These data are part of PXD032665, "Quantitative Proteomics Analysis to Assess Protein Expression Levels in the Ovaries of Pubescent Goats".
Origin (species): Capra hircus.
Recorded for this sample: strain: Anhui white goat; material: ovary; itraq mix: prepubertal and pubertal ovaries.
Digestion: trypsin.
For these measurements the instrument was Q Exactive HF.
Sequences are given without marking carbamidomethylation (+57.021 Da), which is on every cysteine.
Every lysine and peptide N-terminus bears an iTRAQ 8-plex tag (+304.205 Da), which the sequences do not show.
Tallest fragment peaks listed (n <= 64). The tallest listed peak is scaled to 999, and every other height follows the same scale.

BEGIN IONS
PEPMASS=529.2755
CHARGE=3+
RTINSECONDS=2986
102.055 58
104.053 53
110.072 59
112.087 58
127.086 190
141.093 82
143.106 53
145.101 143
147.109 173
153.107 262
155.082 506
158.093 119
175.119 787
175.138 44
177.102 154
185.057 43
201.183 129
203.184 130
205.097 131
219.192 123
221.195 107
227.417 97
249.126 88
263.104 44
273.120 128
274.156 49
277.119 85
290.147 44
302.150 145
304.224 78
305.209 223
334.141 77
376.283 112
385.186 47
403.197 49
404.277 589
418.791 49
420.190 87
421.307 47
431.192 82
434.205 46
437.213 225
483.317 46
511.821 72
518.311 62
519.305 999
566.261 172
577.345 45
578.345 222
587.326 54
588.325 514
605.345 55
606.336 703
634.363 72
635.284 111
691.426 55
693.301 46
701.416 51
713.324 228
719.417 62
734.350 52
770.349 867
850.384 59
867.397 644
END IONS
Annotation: 102.06 Imm-E | 112.09 Imm-R-NH3 | 127.09 PG-CO internal | 155.08 PG internal | 158.09 y1-NH3+ | 175.12 y1+ | 177.10 GF-CO internal | 205.10 GF internal | 263.10 FD internal | 273.12 y2-NH3+ | 277.12 FE internal | 290.15 y2+ | 302.15 PGF internal | 334.14 GFE internal | 376.28 a1+ | 404.28 b1+ | 420.19 y3-NH3+ | 431.19 PGFE internal | 434.21 y7++ | 437.21 y3+ | 519.31 b2+ | 566.26 y4+ | 578.35 a3+ | 588.33 b3-H2O+ | 606.34 b3+ | 691.43 a4+ | 701.42 b4-H2O+ | 713.32 y5+ | 719.42 b4+ | 770.35 y6+ | 850.38 y7-NH3+ | 867.40 y7+
Possible peptides:
#1 VDSIPGFEFDR: 0.99
Error: -2.8 ppm | Explained intensity: 75% | Bonds covered: 10 of 10 | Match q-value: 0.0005 | Residues the ladder does not order: none